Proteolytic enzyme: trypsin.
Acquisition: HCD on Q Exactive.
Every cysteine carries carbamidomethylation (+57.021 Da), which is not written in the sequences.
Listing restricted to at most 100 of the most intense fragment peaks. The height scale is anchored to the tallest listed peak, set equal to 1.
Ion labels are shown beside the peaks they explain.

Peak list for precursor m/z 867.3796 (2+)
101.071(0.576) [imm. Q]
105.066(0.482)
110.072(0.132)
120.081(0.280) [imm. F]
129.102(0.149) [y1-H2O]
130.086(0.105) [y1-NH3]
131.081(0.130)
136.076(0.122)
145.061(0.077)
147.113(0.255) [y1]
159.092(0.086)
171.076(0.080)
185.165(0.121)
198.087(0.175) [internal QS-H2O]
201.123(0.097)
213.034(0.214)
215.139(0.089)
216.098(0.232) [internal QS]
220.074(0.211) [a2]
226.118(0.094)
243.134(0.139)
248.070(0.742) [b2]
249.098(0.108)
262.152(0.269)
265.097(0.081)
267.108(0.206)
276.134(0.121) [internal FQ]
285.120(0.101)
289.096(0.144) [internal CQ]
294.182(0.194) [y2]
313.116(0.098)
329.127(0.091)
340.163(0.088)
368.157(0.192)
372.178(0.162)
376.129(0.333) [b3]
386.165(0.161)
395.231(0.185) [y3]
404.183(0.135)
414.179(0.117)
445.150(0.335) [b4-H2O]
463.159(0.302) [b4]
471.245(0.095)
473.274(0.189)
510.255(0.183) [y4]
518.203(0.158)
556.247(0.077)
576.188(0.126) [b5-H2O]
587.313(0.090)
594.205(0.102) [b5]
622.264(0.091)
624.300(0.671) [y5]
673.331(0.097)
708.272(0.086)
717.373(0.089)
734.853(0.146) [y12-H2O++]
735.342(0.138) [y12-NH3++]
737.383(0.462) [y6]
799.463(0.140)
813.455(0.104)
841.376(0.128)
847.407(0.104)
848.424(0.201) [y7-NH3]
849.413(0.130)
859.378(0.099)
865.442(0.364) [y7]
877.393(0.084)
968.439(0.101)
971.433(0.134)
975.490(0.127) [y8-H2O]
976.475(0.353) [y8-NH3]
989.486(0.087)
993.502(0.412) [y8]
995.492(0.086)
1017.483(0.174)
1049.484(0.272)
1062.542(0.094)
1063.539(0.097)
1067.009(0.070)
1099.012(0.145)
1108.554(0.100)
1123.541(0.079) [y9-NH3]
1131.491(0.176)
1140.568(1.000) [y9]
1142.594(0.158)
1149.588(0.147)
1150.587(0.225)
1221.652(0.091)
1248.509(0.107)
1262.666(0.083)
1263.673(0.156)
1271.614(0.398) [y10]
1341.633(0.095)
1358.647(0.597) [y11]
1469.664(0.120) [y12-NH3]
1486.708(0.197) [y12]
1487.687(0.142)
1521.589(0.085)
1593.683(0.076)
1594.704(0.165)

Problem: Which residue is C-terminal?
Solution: K = lysine.

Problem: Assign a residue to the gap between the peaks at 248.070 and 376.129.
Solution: Between the peaks lies a gap of 128.059, matching glutamine (Q), for which the residue mass is 128.059.

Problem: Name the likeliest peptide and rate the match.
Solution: SCQSMFQQINDTFK (90%)

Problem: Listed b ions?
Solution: b2, b3, b4 and b5.

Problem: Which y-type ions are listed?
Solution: y1, y2, y3, y4, y5, y6, y7, y8, y9, y10, y11 and y12.

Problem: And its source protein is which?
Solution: Enhancer of mRNA-decapping protein 4 (EDC4, A0A1D5P1Q3, Gallus gallus), residues 1131 to 1144.

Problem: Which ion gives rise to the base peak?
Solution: That's y9 at m/z 1140.568, in other words the last 9 residues (FQQINDTFK), charge 1+.